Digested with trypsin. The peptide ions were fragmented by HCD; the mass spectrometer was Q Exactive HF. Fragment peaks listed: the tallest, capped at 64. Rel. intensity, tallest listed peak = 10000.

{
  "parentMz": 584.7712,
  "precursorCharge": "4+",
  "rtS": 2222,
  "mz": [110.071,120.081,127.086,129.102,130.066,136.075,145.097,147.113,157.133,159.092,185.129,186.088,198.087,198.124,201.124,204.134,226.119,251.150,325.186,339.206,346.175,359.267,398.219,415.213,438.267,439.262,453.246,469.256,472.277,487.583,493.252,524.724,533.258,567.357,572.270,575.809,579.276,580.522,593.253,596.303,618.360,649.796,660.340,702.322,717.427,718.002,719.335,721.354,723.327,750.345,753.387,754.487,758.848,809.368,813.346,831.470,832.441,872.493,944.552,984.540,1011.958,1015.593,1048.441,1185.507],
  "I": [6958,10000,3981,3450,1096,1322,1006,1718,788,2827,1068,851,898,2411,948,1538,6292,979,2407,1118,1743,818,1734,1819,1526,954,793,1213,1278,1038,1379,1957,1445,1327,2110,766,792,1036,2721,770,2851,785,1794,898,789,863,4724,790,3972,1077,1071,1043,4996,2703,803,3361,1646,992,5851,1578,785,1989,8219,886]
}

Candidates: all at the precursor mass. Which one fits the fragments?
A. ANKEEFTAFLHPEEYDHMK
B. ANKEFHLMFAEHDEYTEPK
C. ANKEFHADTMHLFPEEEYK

Which one? A, ANKEEFTAFLHPEEYDHMK.

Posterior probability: 0.99
Peaks accounted for: 110.071 (imm. H), 120.081 (imm. F), 129.102 (y1-H2O), 136.075 (imm. Y), 147.113 (y1), 186.088 (b2), 251.150 (int. LH), 398.219 (int. FLH), 415.213 (y3), 469.256 (int. AFLH), 524.724 (y8++), 572.270 (b5), 580.522 (p-NH3++++), 593.253 (y9++), 649.796 (y10++), 719.335 (b6), 723.327 (y11++), 758.848 (y12++), 809.368 (y13++), 1011.958 (y16++), 1048.441 (y8), 1185.507 (y9)